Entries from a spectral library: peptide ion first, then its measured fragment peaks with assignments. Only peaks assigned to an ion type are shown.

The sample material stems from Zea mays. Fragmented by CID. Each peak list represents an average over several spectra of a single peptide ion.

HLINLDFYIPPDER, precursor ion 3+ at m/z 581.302
304.152 2 y2
478.267 7 b4
516.234 22 y4
591.352 5 b5
613.286 100 y5
688.375 5 b6-H2O
706.378 44 b6
707.371 11 b6 isotope
726.373 12 y6
836.418 3 b7-NH3
853.442 47 b7
889.433 6 y7
1016.509 28 b8
1036.492 4 y8
1129.588 4 b9
P(correct): 99%

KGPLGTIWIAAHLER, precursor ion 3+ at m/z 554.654
277.654 22 y4^2
304.157 10 y2
396.256 8 b4
417.237 15 y3
489.752 6 y8-NH3^2
625.335 39 y5
639.410 7 a7
667.404 47 b7
696.368 100 y6
767.420 9 y14^2
767.924 14 y14^2 isotope
809.455 46 y7
835.458 15 b8-H2O
853.480 45 b8
966.568 12 b9
995.526 21 y8
P(correct): 99%

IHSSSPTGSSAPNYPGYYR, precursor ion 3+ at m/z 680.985
418.691 11 b9-H2O^2
462.207 15 b10-H2O^2
494.228 10 b5-H2O
497.724 19 b11-H2O^2
512.239 13 b5
515.235 63 y8^2
550.753 16 y9^2
558.258 12 y4
655.310 92 y5
692.325 7 b7-H2O
693.805 12 b14^2
710.338 13 b7
767.357 18 b8
818.370 26 y6
836.374 10 b9-H2O
854.386 15 b9
923.411 22 b10-H2O
932.411 23 y7
941.420 21 b10
984.462 7 a11
994.444 19 b11-H2O
1012.454 48 b11
1029.464 100 y8
1100.492 10 y9
P(correct): 99%

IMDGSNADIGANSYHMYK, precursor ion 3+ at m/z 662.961
217.132 23 a2
310.170 12 y2
360.152 10 b3
374.125 10 internal-DGSN
388.139 10 internal-SNAD
441.208 19 y3
535.731 10 y9^2
578.266 38 y4
592.272 11 y10^2
649.784 9 y11^2
685.301 10 y12^2
689.282 10 b7
741.328 16 y5
742.326 17 y13^2
786.299 9 b8-H2O
787.284 9 b8-NH3
804.307 33 b8
814.351 17 y15^2
828.359 25 y6
862.858 11 y16-H2O^2
863.354 19 y16-NH3^2
871.861 48 y16^2
928.874 14 y17-NH3^2
937.383 38 y17^2
942.401 36 y7
1013.437 26 y8
1052.450 8 y9-H2O
1053.439 11 y9-NH3
1070.459 100 y9
1183.542 27 y10
1298.567 21 y11
1369.605 10 y12
P(correct): 99%

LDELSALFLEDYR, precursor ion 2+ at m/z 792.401
338.179 20 y2
443.242 24 a4
453.208 13 y3
471.236 47 b4
582.247 33 y4
611.291 21 b6-H2O
629.308 36 b6
678.302 14 y5-NH3
695.327 69 y5
742.385 15 b7
842.389 100 y6
871.448 13 b8-H2O
955.473 30 y7
1026.522 58 y8
1027.513 13 y8 isotope
1113.539 55 y9
1226.627 17 y10
P(correct): 99%